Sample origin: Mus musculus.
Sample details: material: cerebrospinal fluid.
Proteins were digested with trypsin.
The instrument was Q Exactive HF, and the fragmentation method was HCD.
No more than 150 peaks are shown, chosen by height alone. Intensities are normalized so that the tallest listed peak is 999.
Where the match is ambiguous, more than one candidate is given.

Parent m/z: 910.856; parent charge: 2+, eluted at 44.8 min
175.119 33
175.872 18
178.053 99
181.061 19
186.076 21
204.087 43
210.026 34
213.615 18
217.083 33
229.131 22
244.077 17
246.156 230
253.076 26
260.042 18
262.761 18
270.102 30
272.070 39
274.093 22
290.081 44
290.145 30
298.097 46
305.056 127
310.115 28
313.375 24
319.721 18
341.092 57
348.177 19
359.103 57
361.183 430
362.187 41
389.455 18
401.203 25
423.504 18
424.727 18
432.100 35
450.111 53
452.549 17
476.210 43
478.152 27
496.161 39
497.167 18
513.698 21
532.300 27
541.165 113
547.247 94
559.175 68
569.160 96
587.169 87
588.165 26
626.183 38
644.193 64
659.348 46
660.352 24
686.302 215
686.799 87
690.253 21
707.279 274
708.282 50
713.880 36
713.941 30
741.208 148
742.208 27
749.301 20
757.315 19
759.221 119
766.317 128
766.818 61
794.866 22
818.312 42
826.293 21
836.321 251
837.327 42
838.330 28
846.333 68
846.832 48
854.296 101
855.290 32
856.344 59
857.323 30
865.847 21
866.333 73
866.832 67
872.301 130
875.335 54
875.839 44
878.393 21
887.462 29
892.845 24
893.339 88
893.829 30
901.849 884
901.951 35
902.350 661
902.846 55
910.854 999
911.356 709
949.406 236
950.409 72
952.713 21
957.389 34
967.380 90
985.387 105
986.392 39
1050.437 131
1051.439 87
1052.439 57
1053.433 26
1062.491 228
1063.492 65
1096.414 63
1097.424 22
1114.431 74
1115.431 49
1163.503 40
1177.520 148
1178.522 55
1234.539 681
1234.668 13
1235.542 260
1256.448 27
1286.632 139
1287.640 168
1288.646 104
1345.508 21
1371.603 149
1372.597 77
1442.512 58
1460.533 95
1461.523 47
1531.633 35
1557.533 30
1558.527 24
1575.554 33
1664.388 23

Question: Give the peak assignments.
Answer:
y2 +RA 246.156
y3 +D 361.183
y4 +D 476.210
y5 +A 547.247
y6 +C(cam) 707.279
y7 +E 836.321
y8 +L 949.406
y9 +L 1062.491
y10 +D 1177.520
y11 +G 1234.539
y12 +H 1371.603
y12²⁺ 686.302
y13 +C(cam) 1531.633
y13²⁺ 766.317
y14²⁺ +C(cam) 846.333
b2 +EC(cam) 290.081
b3 +C(cam) 450.111
b4 +H 587.169
b5 +G 644.193
b6 +D 759.221
b7 +L 872.301
b8 +L 985.387
b9 +E 1114.431
b11 +C(cam)A 1345.508
b12 +D 1460.533
b13 +D 1575.554
b14²⁺ +R 866.333
y2-NH3 229.131
y6-NH3 690.253
y7-H2O 818.312
y13-H2O²⁺ 757.315
b2-H2O 272.070
b3-H2O 432.100
b4-H2O 569.160
b5-H2O 626.183
b6-H2O 741.208
b7-H2O 854.296
b8-H2O 967.380
b9-H2O 1096.414
b10-H2O 1256.448
b12-H2O 1442.512
b13-H2O 1557.533
b14-H2O²⁺ 857.323
a4 559.175
a8 957.389
p-H2O²⁺ 901.849
p²⁺ 910.854
int. C(cam)H-CO 270.102
int. C(cam)H 298.097
int. HGD 310.115
y3 13C 362.187
y12²⁺ 13C 686.799
y6 13C 708.282
b6-H2O 13C 742.208
y13²⁺ 13C 766.818
y7 13C 837.327
y7 13C2 838.330
y14²⁺ 13C 846.832
b14²⁺ 13C 866.832
p-H2O²⁺ 13C 902.350
p-H2O²⁺ 13C2 902.846
p²⁺ 13C 911.356
y8 13C 950.409
b8 13C 986.392
y9 13C 1063.492
b9-H2O 13C 1097.424
b9 13C 1115.431
y10 13C 1178.522
y11 13C 1235.542
y12 13C 1372.597
b13-H2O 13C 1558.527

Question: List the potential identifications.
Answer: EC(cam)C(cam)HGDLLEC(cam)ADDRA [0.99]

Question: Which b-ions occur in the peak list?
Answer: b2, b3, b4, b5, b6, b7, b8, b9, b11, b12, b13 and b14.

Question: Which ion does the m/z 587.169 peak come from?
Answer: m/z 587.169 is assigned as b4, that is, the first 4 residues (ECCH), charge 1+.

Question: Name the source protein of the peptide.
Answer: Albumin (Alb, P07724), residues 268 to 282; number of other genes with the same peptide: 2.

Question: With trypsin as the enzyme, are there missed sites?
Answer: 1: after R14.